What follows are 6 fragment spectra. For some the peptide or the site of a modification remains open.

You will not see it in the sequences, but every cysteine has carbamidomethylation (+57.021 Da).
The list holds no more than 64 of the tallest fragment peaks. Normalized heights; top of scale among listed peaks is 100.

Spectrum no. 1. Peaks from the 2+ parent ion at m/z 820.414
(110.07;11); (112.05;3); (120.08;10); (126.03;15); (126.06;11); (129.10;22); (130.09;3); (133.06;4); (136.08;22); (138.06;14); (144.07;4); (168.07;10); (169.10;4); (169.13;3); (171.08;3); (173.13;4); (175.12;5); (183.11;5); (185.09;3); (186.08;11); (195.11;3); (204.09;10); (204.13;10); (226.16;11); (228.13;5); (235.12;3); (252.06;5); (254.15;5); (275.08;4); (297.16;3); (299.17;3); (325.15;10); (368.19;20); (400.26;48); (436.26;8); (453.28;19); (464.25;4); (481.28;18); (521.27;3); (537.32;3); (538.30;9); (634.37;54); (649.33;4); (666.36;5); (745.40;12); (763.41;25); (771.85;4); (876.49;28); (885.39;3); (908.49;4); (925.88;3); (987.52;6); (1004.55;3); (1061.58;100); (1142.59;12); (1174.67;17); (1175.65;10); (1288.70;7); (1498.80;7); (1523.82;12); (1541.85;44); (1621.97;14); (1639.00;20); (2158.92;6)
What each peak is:
204.13: y2 +GK
400.26: y4 +PV
537.32: y5 +H
634.37: y6 +P
763.41: y7 +E
876.49: y8 +L
1004.55: y9 +Q
1061.58: y10 +G
1174.67: y11 +L
1288.70: y12 +N
129.10: y1-18
130.09: y1-17
745.40: y7-18
987.52: y9-17
254.15: b3-98
368.19: b4-98
481.28: b5-98
538.30: b6-98
666.36: b7-98
908.49: b9-98
1142.59: b11-98
228.13: int(LN)
235.12: int(PH)
299.17: int(LGQ)
110.07: imm(H)
Best candidate: AS[Phospho]LNLGQLEPHPVGK (prob. 99%)
PTMs: phosphorylation on S2
Chemical formula: C69H115N20O24P
Calculated monoisotopic mass: 1638.8131 Da
Protein match: Tyrosine-protein phosphatase non-receptor type 23 (A0A913YJA9)
Measured neutral mass: 1638.813 Da
Order not fixed by the main ion series: A1-L3, P12-V13, G14-K15

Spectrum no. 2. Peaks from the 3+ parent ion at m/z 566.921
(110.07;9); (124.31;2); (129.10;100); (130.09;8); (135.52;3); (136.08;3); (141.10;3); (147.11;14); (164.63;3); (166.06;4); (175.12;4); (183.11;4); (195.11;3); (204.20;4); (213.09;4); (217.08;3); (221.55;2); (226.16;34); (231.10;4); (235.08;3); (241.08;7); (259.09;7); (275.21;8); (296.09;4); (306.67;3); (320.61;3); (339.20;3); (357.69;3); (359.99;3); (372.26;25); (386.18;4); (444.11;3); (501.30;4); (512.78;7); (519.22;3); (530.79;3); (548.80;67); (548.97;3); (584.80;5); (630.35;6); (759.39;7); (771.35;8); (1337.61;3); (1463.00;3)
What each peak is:
147.11: y1 +K
275.21: y2 +K
372.26: y3 +P
501.30: y4 +E
630.35: y5 +E
759.39: y6 +E
129.10: y1-18
130.09: y1-17
306.67: y5-18^2+
339.20: b3-18
771.35: b7-98
386.18: b7-98^2+
Best candidate: KVETES[Phospho]DAEEEPKK (prob. 80%); KVET[Phospho]ESDAEEEPKK (prob. 20%)
These differ only in where the modification sits.
Protein match: Nucleolar protein 56 (A0A913Y311)
Measured neutral mass: 1697.741 Da

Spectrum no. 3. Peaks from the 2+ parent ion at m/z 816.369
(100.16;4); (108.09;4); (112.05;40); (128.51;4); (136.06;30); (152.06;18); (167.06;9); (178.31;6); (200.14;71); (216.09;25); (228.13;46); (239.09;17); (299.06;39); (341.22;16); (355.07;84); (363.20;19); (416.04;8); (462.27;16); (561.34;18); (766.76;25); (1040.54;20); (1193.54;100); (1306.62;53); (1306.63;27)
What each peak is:
363.20: y3 +STR
462.27: y4 +V
561.34: y5 +V
228.13: b2 +NI
341.22: b3 +L
1193.54: y11-98
1306.62: y12-98
200.14: a2
Best candidate: NILGS[Phospho]DDFEVVSTR (prob. 90%)
PTMs: phosphorylation on S5
Chemical formula: C66H107N18O28P
Calculated monoisotopic mass: 1630.7240 Da
Protein match: Mucolipin-3-like (A0A913YH86)
Measured neutral mass: 1630.723 Da
Order not fixed by the main ion series: N1-I2, G4-E9, S12-R14

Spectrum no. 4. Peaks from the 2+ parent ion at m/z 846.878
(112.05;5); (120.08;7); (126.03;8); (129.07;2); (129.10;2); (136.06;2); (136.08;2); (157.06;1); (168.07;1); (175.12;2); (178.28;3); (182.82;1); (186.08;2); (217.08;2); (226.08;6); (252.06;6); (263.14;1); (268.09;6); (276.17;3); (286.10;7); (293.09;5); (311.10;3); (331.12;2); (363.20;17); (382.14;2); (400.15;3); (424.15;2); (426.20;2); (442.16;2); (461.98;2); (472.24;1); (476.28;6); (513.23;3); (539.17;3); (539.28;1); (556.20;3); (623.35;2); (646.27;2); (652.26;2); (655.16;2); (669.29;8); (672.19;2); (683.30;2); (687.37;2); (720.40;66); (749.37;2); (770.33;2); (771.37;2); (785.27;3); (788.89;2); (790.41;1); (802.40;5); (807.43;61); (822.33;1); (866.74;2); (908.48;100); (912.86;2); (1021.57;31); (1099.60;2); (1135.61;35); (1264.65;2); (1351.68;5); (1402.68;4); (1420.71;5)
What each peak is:
175.12: y1 +R
276.17: y2 +T
363.20: y3 +S
476.28: y4 +L
623.35: y5 +F
720.40: y6 +P
807.43: y7 +S
908.48: y8 +T
1021.57: y9 +L
1135.61: y10 +N
1264.65: y11 +E
1351.68: y12 +S
672.19: b6
785.27: b7 +L
790.41: y7-17
1420.71: y13-18
157.06: b2-98
331.12: b4-98
655.16: b6-17
217.08: int(SE)
120.08: imm(F)
Best candidate: S[Phospho]SSSENLTSPFLSTR (prob. 45%); SSS[Phospho]SENLTSPFLSTR (prob. 25%); SS[Phospho]SSENLTSPFLSTR (prob. 25%)
These differ only in where the modification sits.
Protein match: Zinc finger ZZ-type and EF-hand domain-containing protein 1-like (A0A913YLI2)
Measured neutral mass: 1691.741 Da

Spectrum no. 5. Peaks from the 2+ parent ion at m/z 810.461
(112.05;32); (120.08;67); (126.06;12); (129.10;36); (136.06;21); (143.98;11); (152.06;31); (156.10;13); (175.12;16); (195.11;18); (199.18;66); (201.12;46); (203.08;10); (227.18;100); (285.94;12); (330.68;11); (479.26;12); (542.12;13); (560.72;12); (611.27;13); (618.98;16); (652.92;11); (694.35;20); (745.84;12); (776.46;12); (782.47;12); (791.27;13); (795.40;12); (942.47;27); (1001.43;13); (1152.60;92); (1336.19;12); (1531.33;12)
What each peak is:
479.26: y4
694.35: y6 +TN
795.40: y7 +T
942.47: y8 +F
1152.60: y10 +PL
227.18: b2 +IL
129.10: y1-18
199.18: a2
120.08: imm(F)
Best candidate: ILLQPLFTTNFGQK (prob. 90%)
PTMs: none
Chemical formula: C77H122N18O20
Calculated monoisotopic mass: 1618.9083 Da
Protein match: Uncharacterized protein (A0A913XC85)
Measured neutral mass: 1618.907 Da
Order not fixed by the main ion series: L3-Q4, P5-L6, T9-N10, F11-K14

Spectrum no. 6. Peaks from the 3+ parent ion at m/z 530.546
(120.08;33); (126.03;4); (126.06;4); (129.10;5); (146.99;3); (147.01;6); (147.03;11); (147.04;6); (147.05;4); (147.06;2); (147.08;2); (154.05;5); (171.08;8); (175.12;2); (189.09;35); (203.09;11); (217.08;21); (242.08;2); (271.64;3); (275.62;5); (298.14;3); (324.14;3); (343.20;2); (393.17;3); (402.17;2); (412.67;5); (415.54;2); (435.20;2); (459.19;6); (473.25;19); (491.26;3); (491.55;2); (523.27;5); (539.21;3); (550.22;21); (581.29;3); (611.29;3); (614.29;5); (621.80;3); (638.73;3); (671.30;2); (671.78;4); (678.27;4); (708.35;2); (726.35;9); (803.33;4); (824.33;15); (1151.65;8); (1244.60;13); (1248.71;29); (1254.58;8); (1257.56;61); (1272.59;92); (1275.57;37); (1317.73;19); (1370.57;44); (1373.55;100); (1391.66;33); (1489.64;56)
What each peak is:
175.12: y1 +R
473.25: y4 +PNS
824.33: y7 +PSS[Phospho]
412.67: y7^2+
1373.55: y12
217.08: b2 +SE
271.64: y5-98^2+
726.35: y7-98
1275.57: y12-98
678.27: y12-18^2+
189.09: a2
298.14: int(EPA)
435.20: int(PAEH)
550.22: int(PAEHD)
Best candidate: SEPAEHDPSS[Phospho]PNSR (prob. 85%)
PTMs: phosphorylation on S10
Chemical formula: C60H93N20O29P
Calculated monoisotopic mass: 1588.6155 Da
Protein match: MADS-box domain-containing protein (A0A913X451)
Measured neutral mass: 1588.616 Da
Order not fixed by the main ion series: S1-E2, P3-D7, P8-S10, P11-S13

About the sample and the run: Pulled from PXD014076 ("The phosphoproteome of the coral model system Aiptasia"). Species of origin: Exaiptasia diaphana. Phosphoproteomics of the sea anemone Aiptasia comparing aposymbiotic (symbiont-free) and symbiotic anemones. The protein sample was treated with trypsin for digestion. The software merged each recognised isotope cluster into one peak at charge 1.